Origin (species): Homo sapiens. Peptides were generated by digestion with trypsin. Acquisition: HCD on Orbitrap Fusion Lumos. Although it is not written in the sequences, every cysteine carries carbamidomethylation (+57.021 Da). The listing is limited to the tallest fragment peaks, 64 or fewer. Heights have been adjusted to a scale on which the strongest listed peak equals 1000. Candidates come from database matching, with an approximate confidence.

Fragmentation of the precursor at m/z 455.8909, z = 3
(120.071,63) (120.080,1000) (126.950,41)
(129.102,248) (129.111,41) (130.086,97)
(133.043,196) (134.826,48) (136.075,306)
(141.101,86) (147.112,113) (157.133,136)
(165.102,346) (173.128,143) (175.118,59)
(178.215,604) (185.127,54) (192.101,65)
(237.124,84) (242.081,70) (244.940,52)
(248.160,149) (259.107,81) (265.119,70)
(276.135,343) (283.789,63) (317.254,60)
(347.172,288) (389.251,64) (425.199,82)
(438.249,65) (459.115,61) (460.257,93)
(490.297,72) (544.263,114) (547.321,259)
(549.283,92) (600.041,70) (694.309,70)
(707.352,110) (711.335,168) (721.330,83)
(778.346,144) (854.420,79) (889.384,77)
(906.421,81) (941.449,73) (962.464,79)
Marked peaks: y1 +K at 147.112 | y2 +K(gg) at 389.251 | y3 +C at 549.283 | y5 +DN at 778.346 | b2 +FQ at 276.135 | b3 +A at 347.172 | b4 +L at 460.257 | y1-H2O at 129.102 | y1-NH3 at 130.086 | y6-NH3 at 889.384 | b2-NH3 at 259.107 | Imm-F at 120.080 | Imm-C(cam) at 133.043
Peptide: FQALQDNCK(gg)K
Estimated confidence: near certain, 99%
Modified residues: a diglycine remnant of ubiquitin on K9
Chemical formula: C57H92N18O19S
Share of listed intensity explained: 41%
Cleavages seen: 7 of 9
Measured neutral mass: 1364.651 Da
Stretches of unproven order: F1-Q2, D6-N7